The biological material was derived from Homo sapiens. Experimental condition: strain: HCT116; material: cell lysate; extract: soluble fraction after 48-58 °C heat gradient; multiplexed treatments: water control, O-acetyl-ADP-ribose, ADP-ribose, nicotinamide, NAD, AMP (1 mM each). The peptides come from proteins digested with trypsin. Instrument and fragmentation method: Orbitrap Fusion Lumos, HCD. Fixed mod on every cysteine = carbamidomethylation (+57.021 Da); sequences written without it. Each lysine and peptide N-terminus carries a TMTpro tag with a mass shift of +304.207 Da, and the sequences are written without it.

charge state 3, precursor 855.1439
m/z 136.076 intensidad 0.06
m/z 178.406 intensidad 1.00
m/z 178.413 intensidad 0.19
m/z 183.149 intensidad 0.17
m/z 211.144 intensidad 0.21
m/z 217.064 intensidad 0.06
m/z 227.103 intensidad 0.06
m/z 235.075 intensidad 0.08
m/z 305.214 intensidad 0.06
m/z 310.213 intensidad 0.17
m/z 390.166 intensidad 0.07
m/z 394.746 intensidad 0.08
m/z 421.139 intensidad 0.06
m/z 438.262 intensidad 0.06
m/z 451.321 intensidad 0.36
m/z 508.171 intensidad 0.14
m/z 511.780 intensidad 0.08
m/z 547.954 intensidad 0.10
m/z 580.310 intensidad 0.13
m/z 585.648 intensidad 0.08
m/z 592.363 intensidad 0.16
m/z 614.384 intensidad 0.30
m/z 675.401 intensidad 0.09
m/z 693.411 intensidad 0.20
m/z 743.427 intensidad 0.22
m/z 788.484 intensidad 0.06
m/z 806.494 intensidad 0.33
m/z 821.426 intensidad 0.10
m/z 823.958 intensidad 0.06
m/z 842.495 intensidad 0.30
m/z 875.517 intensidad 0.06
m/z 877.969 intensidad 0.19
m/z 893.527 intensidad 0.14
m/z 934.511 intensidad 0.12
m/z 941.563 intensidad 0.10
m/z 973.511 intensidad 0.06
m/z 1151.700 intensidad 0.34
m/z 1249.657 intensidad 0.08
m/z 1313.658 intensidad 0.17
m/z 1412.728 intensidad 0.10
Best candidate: STVTLSM(ox)SADVPLVVEYK (confidence 0.99)
Modified residues: oxidation on M7
Monoisotopic mass: 2562.4112 Da
Precursor error: -0.5 ppm
Matched intensity: 61%
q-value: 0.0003
Protein: Proliferating cell nuclear antigen (PCNA, P12004)
Position in protein: 223-240
Protein's organism: Homo sapiens
Residues whose order the peaks leave open: S1-V3, M7-D10, P12-L13
Explained peaks:
m/z 136.076 intensidad 0.06 immonium Y
m/z 178.406 intensidad 1.00 ?
m/z 178.413 intensidad 0.19 ?
m/z 183.149 intensidad 0.17 PL-CO internal
m/z 211.144 intensidad 0.21 PL internal
m/z 217.064 intensidad 0.06 SM(ox)-H2O internal
m/z 227.103 intensidad 0.06 ?
m/z 235.075 intensidad 0.08 SM(ox) internal
m/z 305.214 intensidad 0.06 whole tag
m/z 310.213 intensidad 0.17 VPL internal
m/z 390.166 intensidad 0.07 ?
m/z 394.746 intensidad 0.08 ?
m/z 421.139 intensidad 0.06 M(ox)SAD internal
m/z 438.262 intensidad 0.06 ?
m/z 451.321 intensidad 0.36 y1+
m/z 508.171 intensidad 0.14 ?
m/z 511.780 intensidad 0.08 ?
m/z 547.954 intensidad 0.10 ?
m/z 580.310 intensidad 0.13 ?
m/z 585.648 intensidad 0.08 ?
m/z 592.363 intensidad 0.16 b3+
m/z 614.384 intensidad 0.30 y2+
m/z 675.401 intensidad 0.09 b4-H2O+
m/z 693.411 intensidad 0.20 b4+
m/z 743.427 intensidad 0.22 y3+
m/z 788.484 intensidad 0.06 b5-H2O+
m/z 806.494 intensidad 0.33 b5+
m/z 821.426 intensidad 0.10 ?
m/z 823.958 intensidad 0.06 ?
m/z 842.495 intensidad 0.30 y4+
m/z 875.517 intensidad 0.06 b6-H2O+
m/z 877.969 intensidad 0.19 ?
m/z 893.527 intensidad 0.14 b6+
m/z 934.511 intensidad 0.12 ?
m/z 941.563 intensidad 0.10 y5+
m/z 973.511 intensidad 0.06 ?
m/z 1151.700 intensidad 0.34 y7+
m/z 1249.657 intensidad 0.08 b10-CH4SO+
m/z 1313.658 intensidad 0.17 b10+
m/z 1412.728 intensidad 0.10 b11+